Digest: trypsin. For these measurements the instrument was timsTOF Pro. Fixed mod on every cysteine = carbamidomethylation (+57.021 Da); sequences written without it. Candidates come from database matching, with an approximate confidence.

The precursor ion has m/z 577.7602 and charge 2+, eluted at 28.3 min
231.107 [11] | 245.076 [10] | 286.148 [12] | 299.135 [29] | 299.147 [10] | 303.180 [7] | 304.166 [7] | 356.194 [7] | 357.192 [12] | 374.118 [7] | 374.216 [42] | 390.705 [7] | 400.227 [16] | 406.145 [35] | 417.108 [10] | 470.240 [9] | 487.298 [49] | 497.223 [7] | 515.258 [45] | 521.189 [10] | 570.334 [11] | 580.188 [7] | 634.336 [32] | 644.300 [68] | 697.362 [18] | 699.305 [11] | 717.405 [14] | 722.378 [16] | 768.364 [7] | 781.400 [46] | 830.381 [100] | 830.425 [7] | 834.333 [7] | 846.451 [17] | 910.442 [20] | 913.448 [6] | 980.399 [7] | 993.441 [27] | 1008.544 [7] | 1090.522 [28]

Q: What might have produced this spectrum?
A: DEEFM(+15.99)LAQR
Confidence: very strong

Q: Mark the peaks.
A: y2 = 303.180, y3 = 374.216, y4 = 487.298, y5 = 634.336, y6 = 781.400, y7 = 910.442, b2 = 245.076, b3 = 374.118, b4 = 521.189, b8 = 980.399, y2-NH3 = 286.148, y3-NH3 = 357.192, y5-CH4SO = 570.334, y6-CH4SO = 717.405, y7-CH4SO = 846.451, b7-H2O = 834.333
Another precursor seems to contribute: YYWEDGAPR, charge 2, m/z 578.76; its peaks: y4 = 400.227, y5 = 515.258, y6 = 644.300, y7 = 830.381, y8 = 993.441